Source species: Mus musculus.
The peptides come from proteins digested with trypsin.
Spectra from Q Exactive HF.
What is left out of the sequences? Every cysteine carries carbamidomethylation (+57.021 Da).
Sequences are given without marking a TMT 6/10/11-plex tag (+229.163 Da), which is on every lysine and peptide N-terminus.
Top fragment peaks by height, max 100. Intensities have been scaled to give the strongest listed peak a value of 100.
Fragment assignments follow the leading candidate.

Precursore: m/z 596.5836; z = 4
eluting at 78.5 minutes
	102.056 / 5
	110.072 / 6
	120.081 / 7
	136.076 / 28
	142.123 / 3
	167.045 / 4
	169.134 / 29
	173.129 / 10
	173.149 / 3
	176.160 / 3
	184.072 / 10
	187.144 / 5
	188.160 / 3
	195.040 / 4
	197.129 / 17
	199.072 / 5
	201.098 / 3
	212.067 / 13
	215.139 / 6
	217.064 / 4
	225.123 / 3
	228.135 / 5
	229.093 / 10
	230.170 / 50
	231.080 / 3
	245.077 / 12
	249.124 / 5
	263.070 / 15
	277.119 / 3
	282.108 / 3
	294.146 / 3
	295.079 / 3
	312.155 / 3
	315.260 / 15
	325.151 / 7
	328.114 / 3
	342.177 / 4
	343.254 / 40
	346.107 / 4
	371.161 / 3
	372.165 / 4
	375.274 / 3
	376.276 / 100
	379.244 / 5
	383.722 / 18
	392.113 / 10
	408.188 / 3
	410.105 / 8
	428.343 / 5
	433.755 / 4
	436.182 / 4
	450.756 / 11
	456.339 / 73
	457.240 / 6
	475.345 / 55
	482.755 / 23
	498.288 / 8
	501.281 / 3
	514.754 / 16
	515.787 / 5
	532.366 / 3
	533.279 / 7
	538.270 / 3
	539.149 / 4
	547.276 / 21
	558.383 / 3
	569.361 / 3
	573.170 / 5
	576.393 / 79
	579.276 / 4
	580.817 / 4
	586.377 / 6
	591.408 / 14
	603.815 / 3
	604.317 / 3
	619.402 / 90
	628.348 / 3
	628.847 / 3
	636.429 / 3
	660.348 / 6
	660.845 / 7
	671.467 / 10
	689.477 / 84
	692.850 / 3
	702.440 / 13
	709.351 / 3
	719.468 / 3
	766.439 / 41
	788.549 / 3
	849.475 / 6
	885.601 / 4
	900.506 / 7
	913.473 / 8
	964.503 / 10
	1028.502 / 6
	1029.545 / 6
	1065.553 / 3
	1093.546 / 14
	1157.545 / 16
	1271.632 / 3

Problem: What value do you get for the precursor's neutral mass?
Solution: 2382.305 Da = 4 × (m/z − 1.00728).

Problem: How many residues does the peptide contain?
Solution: A total of 16 residues.

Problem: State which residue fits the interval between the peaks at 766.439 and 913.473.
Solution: Taking the difference yields 147.034, in agreement with methionine (M) with oxidation, residue mass 147.035.

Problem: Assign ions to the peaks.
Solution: 376.276 y1+; 475.345 y2+; 576.393 y3+; 689.477 y4+; 788.549 y5+; 885.601 y6+; 343.254 b1+; 456.339 b2+; 619.402 b3+; 766.439 b4+; 913.473 b5+; 1028.502 b6+; 1157.545 b7+; 558.383 y3-H2O+; 671.467 y4-H2O+; 702.440 b4-CH4SO+; 849.475 b5-CH4SO+; 964.503 b6-CH4SO+; 1093.546 b7-CH4SO+; 315.260 a1+; 428.343 a2+; 591.408 a3+; 169.134 internal PV-CO; 187.144 internal LT-CO; 197.129 internal PV; 201.098 internal NN-CO; 215.139 internal LT; 228.135 internal IN; 229.093 internal NN; 245.077 internal DE; 263.070 internal M(ox)D; 295.079 internal M(ox)M(ox); 342.177 internal INN; 392.113 internal M(ox)DE; 410.105 internal M(ox)M(ox)D; 539.149 internal M(ox)M(ox)DE; 573.170 internal YM(ox)M(ox)D; 102.056 immonium E; 136.076 immonium Y; 230.170 tag ion

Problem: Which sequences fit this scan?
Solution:
* ILYM(ox)M(ox)DEINNPVLTVK (99%)

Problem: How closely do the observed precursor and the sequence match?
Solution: The computed m/z is 596.5809; the error is therefore +4.5 ppm.

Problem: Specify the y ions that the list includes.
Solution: y1, y2, y3, y4, y5 and y6.

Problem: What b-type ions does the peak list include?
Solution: b1, b2, b3, b4, b5, b6 and b7.